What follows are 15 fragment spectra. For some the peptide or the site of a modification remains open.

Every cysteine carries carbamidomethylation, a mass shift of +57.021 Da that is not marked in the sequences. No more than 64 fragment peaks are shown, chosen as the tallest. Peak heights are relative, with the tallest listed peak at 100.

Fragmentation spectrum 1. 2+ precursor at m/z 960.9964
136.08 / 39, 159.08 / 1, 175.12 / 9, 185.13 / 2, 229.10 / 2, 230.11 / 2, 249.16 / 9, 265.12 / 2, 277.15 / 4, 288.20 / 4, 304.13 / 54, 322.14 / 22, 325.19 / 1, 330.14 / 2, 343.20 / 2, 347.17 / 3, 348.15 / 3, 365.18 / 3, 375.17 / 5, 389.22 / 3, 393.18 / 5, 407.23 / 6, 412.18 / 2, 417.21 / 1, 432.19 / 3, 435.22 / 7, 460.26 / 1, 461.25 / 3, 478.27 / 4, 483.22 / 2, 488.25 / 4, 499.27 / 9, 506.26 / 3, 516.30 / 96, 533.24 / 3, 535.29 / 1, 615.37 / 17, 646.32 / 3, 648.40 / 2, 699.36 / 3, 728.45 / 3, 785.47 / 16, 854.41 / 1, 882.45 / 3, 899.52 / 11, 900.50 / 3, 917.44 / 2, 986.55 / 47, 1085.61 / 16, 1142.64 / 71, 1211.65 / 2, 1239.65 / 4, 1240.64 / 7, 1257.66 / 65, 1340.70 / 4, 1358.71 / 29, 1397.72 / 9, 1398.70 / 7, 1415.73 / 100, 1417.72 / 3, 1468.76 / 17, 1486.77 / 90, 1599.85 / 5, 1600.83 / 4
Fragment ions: 175.12 y1, 288.20 y2, 516.30 y4, 615.37 y5, 728.45 y6, 785.47 y7, 899.52 y8, 986.55 y9, 1085.61 y10, 1142.64 y11, 1257.66 y12, 1358.71 y13, 1415.73 y14, 1486.77 y15, 1599.85 y16, 159.08 b2, 322.14 b3, 435.22 b4, 506.26 b5, 499.27 y4-NH3, 1239.65 y12-H2O, 1240.64 y12-NH3, 1340.70 y13-H2O, 1397.72 y14-H2O, 1398.70 y14-NH3, 699.36 y14-H2O 2+, 1468.76 y15-H2O, 304.13 b3-H2O, 417.21 b4-H2O, 488.25 b5-H2O, 646.32 b7-H2O, 917.44 b10-H2O, 407.23 a4, 478.27 a5, 185.13 internal IA, 229.10 internal PM, 230.11 internal AGT, 249.16 internal YI-CO, 265.12 internal TY, 277.15 internal YI, 343.20 internal IAGT, 136.08 immonium Y
Putative peptide: GTYIAGTN(+0.98)GVSNGLVPMLR, 0.99
Measured neutral mass: 1919.978 Da

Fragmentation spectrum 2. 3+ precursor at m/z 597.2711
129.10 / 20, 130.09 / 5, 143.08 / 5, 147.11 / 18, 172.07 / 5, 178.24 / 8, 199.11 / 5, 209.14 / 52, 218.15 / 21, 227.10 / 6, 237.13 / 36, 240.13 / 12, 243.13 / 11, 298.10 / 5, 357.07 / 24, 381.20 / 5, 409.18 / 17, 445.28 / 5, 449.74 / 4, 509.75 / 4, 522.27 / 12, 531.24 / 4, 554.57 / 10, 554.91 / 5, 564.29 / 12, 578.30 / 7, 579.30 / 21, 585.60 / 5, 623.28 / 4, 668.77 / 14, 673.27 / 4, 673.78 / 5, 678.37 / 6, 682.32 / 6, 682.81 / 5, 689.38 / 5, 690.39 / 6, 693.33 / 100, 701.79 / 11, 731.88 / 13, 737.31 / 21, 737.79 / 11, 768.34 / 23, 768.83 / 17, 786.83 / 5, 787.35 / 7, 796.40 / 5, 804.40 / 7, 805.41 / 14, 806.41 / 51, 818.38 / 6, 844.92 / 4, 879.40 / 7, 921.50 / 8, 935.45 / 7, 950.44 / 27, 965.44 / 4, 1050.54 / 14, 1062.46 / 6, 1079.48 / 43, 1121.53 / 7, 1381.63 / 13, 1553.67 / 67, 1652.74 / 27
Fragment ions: 147.11 y1, 218.15 y2, 445.28 y5, 1381.63 y14, 1553.67 y16, 1652.74 y17, 237.13 b2, 409.18 b4, 522.27 b5, 579.30 b6, 693.33 b7, 806.41 b8, 935.45 b9, 1121.53 b11, 673.27 b13 2+, 701.79 b14 2+, 737.31 b15 2+, 786.83 b16 2+, 129.10 y1-H2O, 130.09 y1-NH3, 1079.48 y11-H2O, 682.32 y14-H2O 2+, 682.81 y14-NH3 2+, 768.34 y16-H2O 2+, 768.83 y16-NH3 2+, 209.14 a2, 172.07 internal GN, 243.13 internal IE
Putative peptide: HVGDLGNIEADADGAVAK plus a calcium ion in place of two protons (+37.947 Da), site not determined, 0.90
Measured neutral mass: 1788.791 Da

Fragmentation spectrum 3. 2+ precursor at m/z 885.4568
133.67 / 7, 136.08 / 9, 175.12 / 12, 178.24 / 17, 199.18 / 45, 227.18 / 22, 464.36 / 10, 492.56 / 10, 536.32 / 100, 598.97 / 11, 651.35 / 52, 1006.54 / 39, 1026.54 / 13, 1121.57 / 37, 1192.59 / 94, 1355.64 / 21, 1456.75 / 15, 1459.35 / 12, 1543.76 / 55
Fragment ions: 175.12 y1, 536.32 y4, 651.35 y5, 1006.54 y9, 1121.57 y10, 1192.59 y11, 1355.64 y12, 1543.76 y14, 227.18 b2, 199.18 a2, 136.08 immonium Y
Putative peptide: ILSTYADNGAIN(+0.98)YVVR, 0.98
Measured neutral mass: 1768.899 Da

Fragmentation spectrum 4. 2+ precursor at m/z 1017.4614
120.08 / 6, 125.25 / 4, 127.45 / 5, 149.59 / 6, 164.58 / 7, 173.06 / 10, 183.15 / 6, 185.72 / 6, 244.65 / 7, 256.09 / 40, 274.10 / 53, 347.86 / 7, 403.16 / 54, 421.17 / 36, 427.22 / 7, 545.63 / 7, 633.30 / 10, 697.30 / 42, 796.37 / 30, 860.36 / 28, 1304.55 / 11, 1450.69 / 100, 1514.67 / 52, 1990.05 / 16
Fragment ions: 697.30 y5, 860.36 y6, 1304.55 y10, 173.06 b1, 274.10 b2, 421.17 b3, 633.30 y5-CH4SO, 1450.69 y12-CH4SO, 256.09 b2-H2O, 403.16 b3-H2O, 427.22 internal PLTD, 120.08 immonium F
Putative peptide: (+43.01)-ETFVPLTDIDYPYM(+15.99)RD, 0.35 / other, 0.65
Measured neutral mass: 2032.908 Da

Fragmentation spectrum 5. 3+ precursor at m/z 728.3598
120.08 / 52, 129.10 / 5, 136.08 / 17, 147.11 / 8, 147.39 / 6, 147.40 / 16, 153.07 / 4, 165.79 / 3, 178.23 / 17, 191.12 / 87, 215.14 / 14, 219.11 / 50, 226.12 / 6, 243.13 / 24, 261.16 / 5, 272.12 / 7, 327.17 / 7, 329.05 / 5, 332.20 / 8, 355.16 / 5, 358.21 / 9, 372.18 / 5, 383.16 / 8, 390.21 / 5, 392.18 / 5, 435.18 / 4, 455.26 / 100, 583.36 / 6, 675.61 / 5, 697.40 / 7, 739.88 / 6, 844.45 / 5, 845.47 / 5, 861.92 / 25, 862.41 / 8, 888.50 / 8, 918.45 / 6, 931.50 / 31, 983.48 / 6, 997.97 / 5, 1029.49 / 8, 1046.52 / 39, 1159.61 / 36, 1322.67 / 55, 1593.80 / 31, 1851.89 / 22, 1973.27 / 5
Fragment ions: 147.11 y1, 261.16 y2, 358.21 y3, 455.26 y4, 583.36 y5, 697.40 y6, 931.50 y8, 1046.52 y9, 1159.61 y10, 1322.67 y11, 739.88 y13 2+, 1593.80 y14, 861.92 y15 2+, 1851.89 y16, 219.11 b2, 332.20 b3, 129.10 y1-H2O, 1029.49 y9-NH3, 191.12 a2, 215.14 internal LE-CO, 243.13 internal LE, 272.12 internal N(+0.98)GV, 372.18 internal LEE, 392.18 internal YLD, 120.08 immonium F, 136.08 immonium Y
Putative peptide: AFLEEN(+0.98)GVYLDSFNKPPNK, 0.98
Measured neutral mass: 2182.058 Da

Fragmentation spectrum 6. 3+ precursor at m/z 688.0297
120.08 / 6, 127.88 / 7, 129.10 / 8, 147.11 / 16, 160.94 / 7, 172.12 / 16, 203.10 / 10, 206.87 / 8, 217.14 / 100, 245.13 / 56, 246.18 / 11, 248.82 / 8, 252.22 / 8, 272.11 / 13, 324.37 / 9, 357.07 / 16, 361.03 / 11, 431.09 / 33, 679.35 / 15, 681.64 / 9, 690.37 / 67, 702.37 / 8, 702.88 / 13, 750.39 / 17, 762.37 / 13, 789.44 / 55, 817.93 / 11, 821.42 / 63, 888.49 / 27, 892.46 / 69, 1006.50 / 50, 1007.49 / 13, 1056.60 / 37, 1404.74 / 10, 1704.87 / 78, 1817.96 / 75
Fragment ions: 147.11 y1, 246.18 y2, 690.37 y6, 789.44 y7, 888.49 y8, 1056.60 y10, 702.37 y13 2+, 1704.87 y16, 1817.96 y17, 245.13 b2, 1006.50 b9, 129.10 y1-H2O, 217.14 a2
Putative peptide: MLIATEPLDPAVVSEEVVK and a sodium ion in place of a proton (+21.982 Da), position not fixed by the fragments, 0.90
Measured neutral mass: 2061.067 Da

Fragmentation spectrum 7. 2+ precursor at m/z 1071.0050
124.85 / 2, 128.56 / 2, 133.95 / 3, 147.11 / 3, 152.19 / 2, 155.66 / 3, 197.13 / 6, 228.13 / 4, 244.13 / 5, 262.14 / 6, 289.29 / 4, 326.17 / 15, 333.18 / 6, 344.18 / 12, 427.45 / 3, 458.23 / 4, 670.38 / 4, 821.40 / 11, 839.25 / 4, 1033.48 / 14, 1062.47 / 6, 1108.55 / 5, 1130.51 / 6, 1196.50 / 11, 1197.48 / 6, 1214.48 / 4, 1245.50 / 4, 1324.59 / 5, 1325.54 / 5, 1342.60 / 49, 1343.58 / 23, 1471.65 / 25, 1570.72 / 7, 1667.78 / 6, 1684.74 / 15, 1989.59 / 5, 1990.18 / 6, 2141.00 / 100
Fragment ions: 147.11 y1, 262.14 y2, 333.18 y3, 1108.55 y11, 1342.60 y13, 1471.65 y14, 1570.72 y15, 1684.74 y16, 344.18 b3, 670.38 b6, 1033.48 b9, 244.13 y2-H2O, 1324.59 y13-H2O, 197.13 b2-H2O, 326.17 b3-H2O, 1062.47 p-NH3 2+, 2141.00 p, 228.13 internal LN, 458.23 internal TELN
Putative peptide: ITELNVEPDGTGLSCSLADK plus a sodium ion in place of a proton (+21.982 Da), site not determined, 0.40 / other, 0.60
Measured neutral mass: 2139.995 Da

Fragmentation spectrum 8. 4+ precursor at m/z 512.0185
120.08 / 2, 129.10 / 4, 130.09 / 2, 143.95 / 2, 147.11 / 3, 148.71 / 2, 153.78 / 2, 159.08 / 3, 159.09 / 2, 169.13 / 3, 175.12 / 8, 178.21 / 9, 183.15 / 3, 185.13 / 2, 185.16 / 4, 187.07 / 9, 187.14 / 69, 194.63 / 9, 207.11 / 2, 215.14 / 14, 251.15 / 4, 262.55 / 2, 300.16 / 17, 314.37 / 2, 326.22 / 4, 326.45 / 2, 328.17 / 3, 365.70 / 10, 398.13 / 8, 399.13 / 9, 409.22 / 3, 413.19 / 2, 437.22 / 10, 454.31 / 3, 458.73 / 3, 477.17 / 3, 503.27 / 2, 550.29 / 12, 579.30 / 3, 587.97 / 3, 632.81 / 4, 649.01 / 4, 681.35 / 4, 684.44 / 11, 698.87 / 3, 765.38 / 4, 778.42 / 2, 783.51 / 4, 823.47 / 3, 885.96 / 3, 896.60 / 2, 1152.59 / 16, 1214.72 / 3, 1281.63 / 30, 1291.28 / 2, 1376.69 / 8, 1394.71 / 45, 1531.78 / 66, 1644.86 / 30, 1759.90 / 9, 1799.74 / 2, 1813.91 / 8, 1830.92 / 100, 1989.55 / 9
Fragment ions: 175.12 y1, 194.63 y3 2+, 130.09 y3 3+, 503.27 y4, 365.70 y6 2+, 328.17 y8 3+, 1152.59 y10, 1281.63 y11, 1394.71 y12, 1531.78 y13, 1644.86 y14, 1759.90 y15, 1830.92 y16, 215.14 b2, 632.81 y11-NH3 2+, 1376.69 y12-H2O, 1813.91 y16-NH3, 187.14 a2, 159.08 internal AD-CO, 185.13 internal LA, 187.07 internal AD, 251.15 internal LH, 300.16 internal LAD, 437.22 internal ADLH
Putative peptide: TLADLHIEGIHDLNN(+0.98)GRR, 0.98
Measured neutral mass: 2044.045 Da

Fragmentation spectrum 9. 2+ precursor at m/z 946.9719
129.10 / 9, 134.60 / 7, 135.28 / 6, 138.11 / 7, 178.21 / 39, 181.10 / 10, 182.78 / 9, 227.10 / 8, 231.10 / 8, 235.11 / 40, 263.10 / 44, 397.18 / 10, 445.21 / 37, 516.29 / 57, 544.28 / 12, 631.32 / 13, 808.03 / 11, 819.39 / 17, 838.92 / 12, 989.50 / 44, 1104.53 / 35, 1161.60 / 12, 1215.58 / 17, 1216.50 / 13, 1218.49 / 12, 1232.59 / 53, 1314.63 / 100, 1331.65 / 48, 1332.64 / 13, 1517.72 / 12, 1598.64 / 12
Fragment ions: 516.29 y4, 631.32 y5, 819.39 y7, 989.50 y9, 1104.53 y10, 1232.59 y11, 1331.65 y12, 263.10 b2, 1215.58 y11-NH3, 1314.63 y12-NH3, 445.21 b4-H2O, 544.28 b5-H2O, 235.11 a2
Putative peptide: DFISVVQDGLTSN(+0.98)NNIR, 0.95
Measured neutral mass: 1891.929 Da

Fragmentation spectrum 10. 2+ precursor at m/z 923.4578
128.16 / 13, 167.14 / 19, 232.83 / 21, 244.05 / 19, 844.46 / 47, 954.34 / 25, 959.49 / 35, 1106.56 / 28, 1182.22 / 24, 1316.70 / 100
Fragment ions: 844.46 y7, 959.49 y8, 1106.56 y9, 1316.70 y11
Putative peptide: EAQNSPLFN(+0.98)NAEINRK, 0.85 / other, 0.15
Measured neutral mass: 1844.901 Da

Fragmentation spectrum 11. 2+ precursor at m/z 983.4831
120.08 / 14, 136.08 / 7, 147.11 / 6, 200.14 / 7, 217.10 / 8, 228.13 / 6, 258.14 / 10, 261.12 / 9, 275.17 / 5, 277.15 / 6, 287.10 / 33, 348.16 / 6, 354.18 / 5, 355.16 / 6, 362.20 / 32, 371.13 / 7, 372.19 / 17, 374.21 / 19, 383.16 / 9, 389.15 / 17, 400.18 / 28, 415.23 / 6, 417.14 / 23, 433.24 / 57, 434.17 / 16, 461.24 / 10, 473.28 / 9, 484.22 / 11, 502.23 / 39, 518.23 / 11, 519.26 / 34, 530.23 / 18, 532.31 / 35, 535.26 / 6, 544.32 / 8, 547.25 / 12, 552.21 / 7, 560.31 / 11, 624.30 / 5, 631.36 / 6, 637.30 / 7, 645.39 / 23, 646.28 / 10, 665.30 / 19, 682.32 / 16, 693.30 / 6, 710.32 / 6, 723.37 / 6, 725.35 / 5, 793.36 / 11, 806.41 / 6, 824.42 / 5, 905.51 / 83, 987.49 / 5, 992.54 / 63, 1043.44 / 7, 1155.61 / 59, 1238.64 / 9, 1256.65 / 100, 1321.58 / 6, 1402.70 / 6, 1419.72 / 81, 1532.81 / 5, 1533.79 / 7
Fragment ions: 147.11 y1, 275.17 y2, 362.20 y3, 433.24 y4, 532.31 y5, 645.39 y6, 905.51 y8, 992.54 y9, 1155.61 y10, 1256.65 y11, 1419.72 y12, 1532.81 y13, 434.17 b4, 547.25 b5, 710.32 b6, 1321.58 b11, 258.14 y2-NH3, 415.23 y4-H2O, 1238.64 y11-H2O, 1402.70 y12-NH3, 417.14 b4-NH3, 530.23 b5-NH3, 693.30 b6-NH3, 793.36 b7-H2O, 1043.44 b9-H2O, 519.26 a5, 682.32 a6, 200.14 internal NL-CO, 228.13 internal NL, 261.12 internal PY, 277.15 internal LY, 287.10 internal N(+0.98)GN, 348.16 internal YSP, 374.21 internal PYL, 400.18 internal N(+0.98)GNL, 461.24 internal SPYL, 473.28 internal PYLV, 544.32 internal PYLVA, 120.08 immonium F, 136.08 immonium Y
Putative peptide: FN(+0.98)GNLYTYSPYLVASQK, 0.98
Measured neutral mass: 1964.952 Da

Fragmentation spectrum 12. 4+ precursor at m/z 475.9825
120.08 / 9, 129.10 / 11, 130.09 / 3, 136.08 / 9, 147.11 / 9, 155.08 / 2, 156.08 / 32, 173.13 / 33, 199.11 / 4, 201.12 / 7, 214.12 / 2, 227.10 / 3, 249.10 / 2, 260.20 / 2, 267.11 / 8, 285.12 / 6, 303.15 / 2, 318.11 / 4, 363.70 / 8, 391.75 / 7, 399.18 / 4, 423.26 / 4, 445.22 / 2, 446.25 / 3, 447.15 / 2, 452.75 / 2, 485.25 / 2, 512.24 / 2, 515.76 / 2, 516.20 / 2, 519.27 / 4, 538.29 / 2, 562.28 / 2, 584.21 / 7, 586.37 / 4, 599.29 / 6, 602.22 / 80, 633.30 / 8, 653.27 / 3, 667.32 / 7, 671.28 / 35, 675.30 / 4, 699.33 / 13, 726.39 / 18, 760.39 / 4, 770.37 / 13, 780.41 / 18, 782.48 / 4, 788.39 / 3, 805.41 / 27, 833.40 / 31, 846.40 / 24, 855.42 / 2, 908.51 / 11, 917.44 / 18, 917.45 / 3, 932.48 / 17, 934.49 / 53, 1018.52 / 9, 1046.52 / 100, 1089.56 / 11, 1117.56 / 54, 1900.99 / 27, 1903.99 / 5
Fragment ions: 156.08 y1, 267.11 y2, 671.28 y6, 201.12 b2, 485.25 b4, 599.29 b5, 833.40 b7, 932.48 b8, 1046.52 b9, 1117.56 b10, 249.10 y2-H2O, 653.27 y6-H2O, 173.13 a2, 805.41 a7, 1018.52 a9, 1089.56 a10, 214.12 internal VN, 399.18 internal FHN, 519.27 internal PHVNA, 120.08 immonium F, 136.08 immonium Y
Putative peptide: SLFHNPHVNALPSGYE(-18.01)H, 0.45 / SLFHNPHVNALPS(-18.01)GYEH, 0.40 / other, 0.15
The fragments leave the site open.
Measured neutral mass: 1899.901 Da

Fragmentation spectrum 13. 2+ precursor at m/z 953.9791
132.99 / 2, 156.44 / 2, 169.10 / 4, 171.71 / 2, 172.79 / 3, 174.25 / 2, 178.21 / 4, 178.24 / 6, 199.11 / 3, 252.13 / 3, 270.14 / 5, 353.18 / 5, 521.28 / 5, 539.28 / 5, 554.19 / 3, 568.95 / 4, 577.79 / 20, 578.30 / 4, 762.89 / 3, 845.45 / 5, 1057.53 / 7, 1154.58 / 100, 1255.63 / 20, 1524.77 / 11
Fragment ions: 845.45 y8, 1057.53 y10, 1154.58 y11, 577.79 y11 2+, 1255.63 y12, 1524.77 y15, 762.89 y15 2+, 169.10 internal PA, 199.11 internal PT, 252.13 internal APT-H2O, 270.14 internal APT, 539.28 internal PAPTAT
Putative peptide: DVPAPTATPPN(+0.98)TATATQPR, 0.90
Measured neutral mass: 1905.944 Da

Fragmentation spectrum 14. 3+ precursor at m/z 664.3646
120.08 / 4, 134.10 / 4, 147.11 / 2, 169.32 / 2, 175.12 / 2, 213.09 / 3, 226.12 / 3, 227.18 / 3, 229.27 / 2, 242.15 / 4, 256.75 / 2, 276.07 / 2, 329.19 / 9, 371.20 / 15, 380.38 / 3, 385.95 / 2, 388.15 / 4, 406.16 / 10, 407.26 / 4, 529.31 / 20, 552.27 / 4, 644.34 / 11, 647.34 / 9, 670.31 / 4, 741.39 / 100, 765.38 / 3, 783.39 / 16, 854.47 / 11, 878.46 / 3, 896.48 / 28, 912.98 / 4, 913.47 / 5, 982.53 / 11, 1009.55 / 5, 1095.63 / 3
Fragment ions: 175.12 y1, 329.19 y3, 529.31 y5, 644.34 y6, 741.39 y7, 371.20 y7 2+, 854.47 y8, 982.53 y9, 1095.63 y10, 670.31 b6, 783.39 b7, 896.48 b8, 1009.55 b9, 765.38 b7-H2O, 878.46 b8-H2O, 213.09 internal PD, 226.12 internal QP, 227.18 internal LI, 242.15 internal LQ
Putative peptide: N(+0.98)DQPTLILLQLPDSLPGR, 0.90
Measured neutral mass: 1990.072 Da

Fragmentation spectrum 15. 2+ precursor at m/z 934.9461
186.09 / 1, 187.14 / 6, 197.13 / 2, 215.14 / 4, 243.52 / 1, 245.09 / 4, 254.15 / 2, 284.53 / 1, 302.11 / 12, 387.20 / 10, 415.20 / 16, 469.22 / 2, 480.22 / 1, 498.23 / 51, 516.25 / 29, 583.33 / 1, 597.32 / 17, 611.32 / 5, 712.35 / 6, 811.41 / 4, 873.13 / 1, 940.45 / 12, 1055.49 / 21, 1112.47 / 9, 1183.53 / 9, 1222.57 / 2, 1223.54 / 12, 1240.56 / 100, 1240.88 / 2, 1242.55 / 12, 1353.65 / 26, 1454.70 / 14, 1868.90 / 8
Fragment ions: 597.32 y4, 712.35 y5, 811.41 y6, 940.45 y7, 1055.49 y8, 1240.56 y10, 1353.65 y11, 1454.70 y12, 245.09 b2, 302.11 b3, 415.20 b4, 516.25 b5, 1222.57 y10-H2O, 1223.54 y10-NH3, 498.23 b5-H2O, 611.32 b6-H2O, 387.20 a4, 1868.90 p, 186.09 internal GQ, 187.14 internal LT-CO, 197.13 internal LT-H2O, 215.14 internal LT
Putative peptide: FN(-17.03)GLTIGQDEVDYMRK, 0.75 / other, 0.25
Measured neutral mass: 1867.878 Da

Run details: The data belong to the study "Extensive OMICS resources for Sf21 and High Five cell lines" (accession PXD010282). Species listed for the study: Spodoptera frugiperda and Trichoplusia ni. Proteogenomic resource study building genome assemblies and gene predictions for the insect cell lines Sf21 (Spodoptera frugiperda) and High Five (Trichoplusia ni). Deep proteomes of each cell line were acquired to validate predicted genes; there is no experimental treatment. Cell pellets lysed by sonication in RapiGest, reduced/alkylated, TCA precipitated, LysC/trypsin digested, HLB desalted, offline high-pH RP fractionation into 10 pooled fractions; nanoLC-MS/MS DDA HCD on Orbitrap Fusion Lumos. The peptides come from proteins digested with trypsin. Note that fragments of known charge are reported as if singly charged.